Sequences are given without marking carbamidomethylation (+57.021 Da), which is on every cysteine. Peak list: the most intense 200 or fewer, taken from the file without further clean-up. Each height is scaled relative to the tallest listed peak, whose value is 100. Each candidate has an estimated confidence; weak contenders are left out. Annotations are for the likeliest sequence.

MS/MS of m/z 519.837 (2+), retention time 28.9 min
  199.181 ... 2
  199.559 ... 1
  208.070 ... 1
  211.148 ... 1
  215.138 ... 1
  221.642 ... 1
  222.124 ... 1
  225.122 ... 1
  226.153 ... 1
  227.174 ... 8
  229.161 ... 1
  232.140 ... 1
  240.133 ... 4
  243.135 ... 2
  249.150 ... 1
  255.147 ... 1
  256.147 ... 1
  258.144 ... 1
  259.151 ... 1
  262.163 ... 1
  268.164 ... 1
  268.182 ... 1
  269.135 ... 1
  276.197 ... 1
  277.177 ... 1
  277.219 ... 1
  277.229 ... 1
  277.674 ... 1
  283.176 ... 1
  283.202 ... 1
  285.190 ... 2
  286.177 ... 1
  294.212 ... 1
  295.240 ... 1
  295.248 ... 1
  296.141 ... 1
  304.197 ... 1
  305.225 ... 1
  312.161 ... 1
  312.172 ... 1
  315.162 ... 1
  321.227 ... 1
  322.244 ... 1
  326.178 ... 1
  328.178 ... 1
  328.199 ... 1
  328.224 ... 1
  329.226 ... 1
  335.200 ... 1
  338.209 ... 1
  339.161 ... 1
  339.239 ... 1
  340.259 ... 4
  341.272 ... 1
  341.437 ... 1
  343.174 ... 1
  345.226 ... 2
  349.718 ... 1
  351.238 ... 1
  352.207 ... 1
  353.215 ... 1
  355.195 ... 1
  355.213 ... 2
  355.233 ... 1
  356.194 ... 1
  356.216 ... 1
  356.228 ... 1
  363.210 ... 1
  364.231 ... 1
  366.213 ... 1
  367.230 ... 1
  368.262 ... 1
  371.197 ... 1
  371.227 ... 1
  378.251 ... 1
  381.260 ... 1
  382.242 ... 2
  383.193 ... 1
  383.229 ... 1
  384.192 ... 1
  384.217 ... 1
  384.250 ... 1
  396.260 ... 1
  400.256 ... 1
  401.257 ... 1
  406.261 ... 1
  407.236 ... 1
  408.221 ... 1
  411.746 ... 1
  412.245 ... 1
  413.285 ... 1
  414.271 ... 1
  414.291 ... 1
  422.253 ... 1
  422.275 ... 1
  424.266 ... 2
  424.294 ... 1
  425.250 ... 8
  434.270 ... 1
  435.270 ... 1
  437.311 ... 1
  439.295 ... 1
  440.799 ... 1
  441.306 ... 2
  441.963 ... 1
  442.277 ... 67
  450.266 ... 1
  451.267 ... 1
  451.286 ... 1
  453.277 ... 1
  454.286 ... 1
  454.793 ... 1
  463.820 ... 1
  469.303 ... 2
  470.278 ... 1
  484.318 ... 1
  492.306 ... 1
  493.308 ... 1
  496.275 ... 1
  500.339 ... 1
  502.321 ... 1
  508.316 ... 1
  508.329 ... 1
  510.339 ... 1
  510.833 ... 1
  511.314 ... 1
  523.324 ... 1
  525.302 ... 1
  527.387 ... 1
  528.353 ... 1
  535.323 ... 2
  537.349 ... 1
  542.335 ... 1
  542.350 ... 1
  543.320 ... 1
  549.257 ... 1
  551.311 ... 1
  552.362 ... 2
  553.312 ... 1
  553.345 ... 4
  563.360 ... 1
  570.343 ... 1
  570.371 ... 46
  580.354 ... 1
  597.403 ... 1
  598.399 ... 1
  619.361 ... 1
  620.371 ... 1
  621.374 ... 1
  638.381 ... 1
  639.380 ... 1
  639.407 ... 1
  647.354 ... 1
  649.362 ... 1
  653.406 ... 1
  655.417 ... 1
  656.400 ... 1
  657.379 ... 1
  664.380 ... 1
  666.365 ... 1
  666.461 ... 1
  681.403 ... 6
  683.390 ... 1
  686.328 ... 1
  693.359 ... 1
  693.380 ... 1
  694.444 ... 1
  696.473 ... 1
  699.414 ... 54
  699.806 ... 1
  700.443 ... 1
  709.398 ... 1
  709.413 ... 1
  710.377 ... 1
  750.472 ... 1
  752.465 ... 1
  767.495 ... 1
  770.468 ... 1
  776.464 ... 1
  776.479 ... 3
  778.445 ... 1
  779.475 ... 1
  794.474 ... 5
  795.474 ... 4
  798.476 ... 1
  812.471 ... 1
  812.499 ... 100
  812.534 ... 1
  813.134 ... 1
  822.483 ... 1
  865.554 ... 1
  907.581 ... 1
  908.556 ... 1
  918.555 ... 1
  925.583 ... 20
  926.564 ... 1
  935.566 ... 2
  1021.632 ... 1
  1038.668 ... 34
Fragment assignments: 232.14 (y2), 345.23 (y3), 442.28 (y4), 221.64 (y4^2), 570.37 (y5), 699.41 (y6), 812.50 (y7), 925.58 (y8), 227.17 (b2), 340.26 (b3), 469.30 (b4), 694.44 (b6), 328.20 (y3-17), 425.25 (y4-17), 553.35 (y5-17), 277.18 (y5-17^2), 681.40 (y6-18), 908.56 (y8-17), 454.29 (y8-18^2), 424.27 (b8-17^2), 199.18 (a2), 441.31 (a4), 510.83 (p-18^2), 1038.67 (p), 215.14 (internal-LE-28), 225.12 (internal-LE-18), 226.15 (internal-KP), 240.13 (internal-EK-18), 243.14 (internal-LE), 258.14 (internal-EK), 268.16 (internal-PLG), 338.21 (internal-ILE-18), 339.24 (internal-KPL), 355.20 (internal-EKP), 356.22 (internal-ILE), 371.23 (internal-LEK), 396.26 (internal-KPLG)
ID: LILEKPLGR
Chance of being right: 99%
Elemental formula: C48H87N13O12 | Calculated monoisotopic mass: 1037.6597 Da | Intensity explained: 85% | Bond coverage: 7 of 8 | Species: Caulobacter vibrioides | Residues the ladder does not order: G8-R9

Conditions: The sample comes from Caulobacter vibrioides NA1000. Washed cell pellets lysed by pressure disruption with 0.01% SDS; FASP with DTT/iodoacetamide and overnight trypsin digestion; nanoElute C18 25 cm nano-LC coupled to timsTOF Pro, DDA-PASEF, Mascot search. Experimental condition: strain: NA1000; material: whole cells. The proteins had been digested by trypsin. These spectra were measured on timsTOF Pro.